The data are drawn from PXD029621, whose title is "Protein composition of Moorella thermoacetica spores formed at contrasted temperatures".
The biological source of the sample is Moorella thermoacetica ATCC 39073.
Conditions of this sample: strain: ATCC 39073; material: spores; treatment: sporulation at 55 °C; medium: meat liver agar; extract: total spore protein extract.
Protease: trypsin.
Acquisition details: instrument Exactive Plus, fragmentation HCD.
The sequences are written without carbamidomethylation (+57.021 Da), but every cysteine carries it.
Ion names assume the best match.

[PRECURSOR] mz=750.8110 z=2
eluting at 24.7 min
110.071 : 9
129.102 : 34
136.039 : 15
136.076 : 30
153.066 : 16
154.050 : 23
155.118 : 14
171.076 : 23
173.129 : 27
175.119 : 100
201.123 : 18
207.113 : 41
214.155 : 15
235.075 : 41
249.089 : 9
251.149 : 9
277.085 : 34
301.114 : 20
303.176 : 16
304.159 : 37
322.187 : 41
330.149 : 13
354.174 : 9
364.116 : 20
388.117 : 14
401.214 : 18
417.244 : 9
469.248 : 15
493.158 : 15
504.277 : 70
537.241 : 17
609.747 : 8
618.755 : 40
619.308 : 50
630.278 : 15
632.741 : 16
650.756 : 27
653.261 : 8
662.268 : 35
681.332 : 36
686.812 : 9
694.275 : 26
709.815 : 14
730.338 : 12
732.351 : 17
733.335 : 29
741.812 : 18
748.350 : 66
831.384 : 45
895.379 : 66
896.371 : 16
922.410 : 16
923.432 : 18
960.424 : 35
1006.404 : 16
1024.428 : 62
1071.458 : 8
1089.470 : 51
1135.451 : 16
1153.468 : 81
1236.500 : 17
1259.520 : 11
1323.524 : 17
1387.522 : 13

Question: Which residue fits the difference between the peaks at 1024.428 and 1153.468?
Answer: The gap is 129.040, which matches glutamate (E), residue mass 129.043.

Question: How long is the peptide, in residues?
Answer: It has 12 residues.

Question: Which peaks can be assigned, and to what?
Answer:
y1: 175.119
y2: 304.159
y3: 417.244
y4: 504.277
y5: 619.308
y6: 748.350
y7: 895.379
y8: 1024.428
y9: 1153.468
y10++: 650.756
y11: 1387.522
y11++: 694.275
b2: 201.123
y6-H2O: 730.338
y7-CH4SO: 831.384
y8-CH4SO: 960.424
y8-H2O: 1006.404
y9-CH4SO: 1089.470
y9-H2O: 1135.451
y10-CH4SO: 1236.500
y10-CH4SO++: 618.755
y11-CH4SO++: 662.268
b3-H2O: 330.149
a2: 173.129
prec-H2O++: 741.812
internal SM(+15.99): 235.075
internal M(+15.99)E-CO: 249.089
internal M(+15.99)E: 277.085
internal SM(+15.99)E: 364.116
internal SM(+15.99)EE: 493.158

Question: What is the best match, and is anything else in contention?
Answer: ISM(+15.99)EEM(+15.99)EDSIER
Est. probability: 0.99
Close rivals: none

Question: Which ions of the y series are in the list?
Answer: y1, y2, y3, y4, y5, y6, y7, y8, y9, y10 and y11.

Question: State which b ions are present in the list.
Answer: b2.